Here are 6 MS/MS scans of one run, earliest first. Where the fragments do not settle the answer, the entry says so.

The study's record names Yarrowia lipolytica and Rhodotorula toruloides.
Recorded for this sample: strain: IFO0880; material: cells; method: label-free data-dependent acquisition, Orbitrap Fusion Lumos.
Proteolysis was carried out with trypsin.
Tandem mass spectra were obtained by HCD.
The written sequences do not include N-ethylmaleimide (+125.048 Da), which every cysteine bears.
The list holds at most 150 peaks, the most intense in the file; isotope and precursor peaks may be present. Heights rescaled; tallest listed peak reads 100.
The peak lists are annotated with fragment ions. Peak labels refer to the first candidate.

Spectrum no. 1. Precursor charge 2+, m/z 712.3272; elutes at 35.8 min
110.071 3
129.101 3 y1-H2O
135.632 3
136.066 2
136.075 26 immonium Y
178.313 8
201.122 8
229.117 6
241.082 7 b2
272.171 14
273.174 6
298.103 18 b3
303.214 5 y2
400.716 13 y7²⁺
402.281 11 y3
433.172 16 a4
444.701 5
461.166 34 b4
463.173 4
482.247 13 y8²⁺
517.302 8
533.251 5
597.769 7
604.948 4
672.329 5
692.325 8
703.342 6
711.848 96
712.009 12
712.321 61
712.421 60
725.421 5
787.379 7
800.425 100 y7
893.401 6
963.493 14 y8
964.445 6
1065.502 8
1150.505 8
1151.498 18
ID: EQ(-nh3)GYYPADDVRK (confidence 75%)

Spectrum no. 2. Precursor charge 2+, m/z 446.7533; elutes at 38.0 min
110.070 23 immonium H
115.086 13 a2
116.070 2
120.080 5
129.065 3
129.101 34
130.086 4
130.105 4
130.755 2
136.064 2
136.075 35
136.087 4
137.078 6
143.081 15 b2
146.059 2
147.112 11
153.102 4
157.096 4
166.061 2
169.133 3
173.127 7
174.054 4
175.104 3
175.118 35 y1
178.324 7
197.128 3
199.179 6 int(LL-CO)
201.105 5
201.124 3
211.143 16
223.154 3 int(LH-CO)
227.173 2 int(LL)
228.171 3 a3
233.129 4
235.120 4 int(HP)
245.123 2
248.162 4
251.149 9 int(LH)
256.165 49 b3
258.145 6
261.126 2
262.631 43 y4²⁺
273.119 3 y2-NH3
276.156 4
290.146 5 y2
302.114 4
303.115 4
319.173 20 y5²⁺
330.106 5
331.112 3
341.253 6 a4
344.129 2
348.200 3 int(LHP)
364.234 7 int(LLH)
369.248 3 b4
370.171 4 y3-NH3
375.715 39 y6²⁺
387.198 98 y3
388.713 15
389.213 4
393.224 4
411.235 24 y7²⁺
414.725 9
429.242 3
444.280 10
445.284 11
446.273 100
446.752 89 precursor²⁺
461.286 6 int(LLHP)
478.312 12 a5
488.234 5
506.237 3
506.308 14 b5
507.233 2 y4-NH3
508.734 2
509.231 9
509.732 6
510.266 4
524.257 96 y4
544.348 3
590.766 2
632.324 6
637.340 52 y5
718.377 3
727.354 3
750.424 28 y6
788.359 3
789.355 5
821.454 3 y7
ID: AALLHPDR (confidence 99%)

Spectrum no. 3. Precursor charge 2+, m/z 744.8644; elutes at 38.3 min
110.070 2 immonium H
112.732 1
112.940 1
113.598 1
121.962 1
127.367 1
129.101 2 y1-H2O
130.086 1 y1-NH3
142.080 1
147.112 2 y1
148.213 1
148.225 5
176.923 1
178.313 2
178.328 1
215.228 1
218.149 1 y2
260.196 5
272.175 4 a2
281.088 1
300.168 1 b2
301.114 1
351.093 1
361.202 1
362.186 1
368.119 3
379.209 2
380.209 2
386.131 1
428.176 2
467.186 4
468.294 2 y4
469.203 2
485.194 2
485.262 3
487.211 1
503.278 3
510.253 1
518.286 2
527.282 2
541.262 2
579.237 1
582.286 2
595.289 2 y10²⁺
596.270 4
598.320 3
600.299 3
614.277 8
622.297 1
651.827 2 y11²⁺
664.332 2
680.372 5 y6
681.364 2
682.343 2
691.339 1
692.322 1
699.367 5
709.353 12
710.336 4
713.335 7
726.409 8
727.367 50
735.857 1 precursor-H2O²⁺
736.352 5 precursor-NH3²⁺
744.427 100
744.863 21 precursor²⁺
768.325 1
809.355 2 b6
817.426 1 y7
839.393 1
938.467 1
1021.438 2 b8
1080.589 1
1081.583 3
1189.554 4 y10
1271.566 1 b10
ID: WLEENHPDLHAK (confidence 80%)

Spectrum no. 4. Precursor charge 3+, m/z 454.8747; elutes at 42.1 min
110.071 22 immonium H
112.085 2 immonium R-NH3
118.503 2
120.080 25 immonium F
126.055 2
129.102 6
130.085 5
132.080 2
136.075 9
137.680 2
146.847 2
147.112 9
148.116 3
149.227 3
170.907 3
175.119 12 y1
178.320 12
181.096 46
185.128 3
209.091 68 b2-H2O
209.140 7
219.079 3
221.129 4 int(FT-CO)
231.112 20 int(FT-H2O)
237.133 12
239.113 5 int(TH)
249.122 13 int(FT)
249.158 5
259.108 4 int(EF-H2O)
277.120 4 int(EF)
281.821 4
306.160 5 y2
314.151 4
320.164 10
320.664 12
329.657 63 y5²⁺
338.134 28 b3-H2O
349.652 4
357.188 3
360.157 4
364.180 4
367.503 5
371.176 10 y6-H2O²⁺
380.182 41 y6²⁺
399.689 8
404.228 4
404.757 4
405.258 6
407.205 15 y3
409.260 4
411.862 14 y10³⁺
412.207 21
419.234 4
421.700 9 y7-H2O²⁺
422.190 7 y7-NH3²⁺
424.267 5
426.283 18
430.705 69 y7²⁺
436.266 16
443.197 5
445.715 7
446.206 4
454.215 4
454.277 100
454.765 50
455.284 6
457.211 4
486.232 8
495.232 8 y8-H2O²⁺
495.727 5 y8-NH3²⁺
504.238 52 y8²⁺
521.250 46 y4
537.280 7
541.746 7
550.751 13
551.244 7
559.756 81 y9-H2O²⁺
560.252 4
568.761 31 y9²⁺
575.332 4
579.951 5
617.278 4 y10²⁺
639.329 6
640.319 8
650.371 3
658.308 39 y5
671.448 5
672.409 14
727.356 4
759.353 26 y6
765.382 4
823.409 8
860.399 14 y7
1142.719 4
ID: EPEFTTHNTMR (confidence 99%)

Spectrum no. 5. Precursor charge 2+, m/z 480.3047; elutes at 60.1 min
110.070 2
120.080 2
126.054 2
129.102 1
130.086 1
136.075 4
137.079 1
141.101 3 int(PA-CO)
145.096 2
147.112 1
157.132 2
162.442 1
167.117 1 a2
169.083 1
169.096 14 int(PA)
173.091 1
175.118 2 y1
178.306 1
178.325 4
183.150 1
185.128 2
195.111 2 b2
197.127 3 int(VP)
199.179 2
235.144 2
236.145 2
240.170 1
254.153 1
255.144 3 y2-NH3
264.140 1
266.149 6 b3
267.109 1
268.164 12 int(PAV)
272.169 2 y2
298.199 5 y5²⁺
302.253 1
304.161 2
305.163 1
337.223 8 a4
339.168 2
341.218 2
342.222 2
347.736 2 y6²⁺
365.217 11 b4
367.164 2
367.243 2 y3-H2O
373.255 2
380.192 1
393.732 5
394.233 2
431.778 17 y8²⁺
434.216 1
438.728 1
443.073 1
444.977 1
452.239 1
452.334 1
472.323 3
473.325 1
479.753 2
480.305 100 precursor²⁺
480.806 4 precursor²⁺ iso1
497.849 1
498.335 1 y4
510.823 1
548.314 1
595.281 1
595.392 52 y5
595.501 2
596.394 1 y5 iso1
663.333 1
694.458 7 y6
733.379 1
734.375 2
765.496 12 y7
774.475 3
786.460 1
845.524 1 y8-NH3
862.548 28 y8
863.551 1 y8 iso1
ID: PPAVPILPR (confidence 99%)

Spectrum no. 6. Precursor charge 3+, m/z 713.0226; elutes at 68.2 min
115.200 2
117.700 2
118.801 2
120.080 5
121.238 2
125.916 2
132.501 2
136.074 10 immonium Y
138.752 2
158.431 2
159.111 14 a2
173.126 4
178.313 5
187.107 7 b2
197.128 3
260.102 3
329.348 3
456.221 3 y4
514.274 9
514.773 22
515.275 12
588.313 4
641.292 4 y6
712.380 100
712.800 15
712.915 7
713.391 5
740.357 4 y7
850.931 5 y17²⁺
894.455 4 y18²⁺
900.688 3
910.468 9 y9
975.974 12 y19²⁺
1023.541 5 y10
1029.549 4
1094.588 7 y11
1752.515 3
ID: SVYSEGGSLYALGLVNAN(deam)HGK (confidence 70%); alternatively SVYSEGGSLYALGLVN(deam)ANHGK (confidence 15%)